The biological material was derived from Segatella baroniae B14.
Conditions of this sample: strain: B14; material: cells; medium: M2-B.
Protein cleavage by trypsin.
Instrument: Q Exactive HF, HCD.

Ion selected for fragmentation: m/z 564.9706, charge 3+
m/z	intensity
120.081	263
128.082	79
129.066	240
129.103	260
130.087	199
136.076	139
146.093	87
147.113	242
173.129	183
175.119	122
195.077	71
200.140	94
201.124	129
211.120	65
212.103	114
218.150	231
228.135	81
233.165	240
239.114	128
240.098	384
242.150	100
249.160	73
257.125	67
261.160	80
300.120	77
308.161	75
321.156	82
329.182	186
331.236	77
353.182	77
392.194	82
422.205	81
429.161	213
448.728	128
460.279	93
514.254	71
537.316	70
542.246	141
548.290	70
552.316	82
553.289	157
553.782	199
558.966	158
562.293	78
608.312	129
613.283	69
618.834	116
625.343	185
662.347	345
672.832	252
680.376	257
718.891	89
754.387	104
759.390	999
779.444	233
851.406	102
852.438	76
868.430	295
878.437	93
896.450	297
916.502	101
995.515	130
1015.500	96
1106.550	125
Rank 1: QQLSIQVHPSDEIAK
ID confidence: 99%
Modifications: none | Molecular formula: C73H121N21O25 | Mass error: +3.4 ppm | Bond coverage: 10 of 14 | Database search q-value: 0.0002 | Protein's organism: Segatella baroniae | Order taken from the database: L3-S4, P9-D11
Fragment matches:
- 147.113: y1
- 218.150: y2
- 331.236: y3
- 460.279: y4
- 759.390: y7
- 896.450: y8
- 448.728: y8²⁺
- 995.515: y9
- 562.293: y10²⁺
- 618.834: y11²⁺
- 718.891: y13²⁺
- 257.125: b2
- 129.103: y1-H2O
- 130.087: y1-NH3
- 200.140: y2-H2O
- 201.124: y2-NH3
- 878.437: y8-H2O
- 1106.550: y10-NH3
- 553.782: y10-NH3²⁺
- 239.114: b2-H2O
- 240.098: b2-NH3
- 353.182: b3-NH3
- 552.316: b5-H2O
- 680.376: b6-H2O
- 779.444: b7-H2O
- 916.502: b8-H2O
- 608.312: b11-H2O²⁺
- 672.832: b12-H2O²⁺
- 558.966: prec-H2O³⁺
- 228.135: int QV
- 242.150: int QL
- 300.120: int PSD
- 329.182: int QLS
- 429.161: int PSDE
- 542.246: int PSDEI
- 613.283: int PSDEIA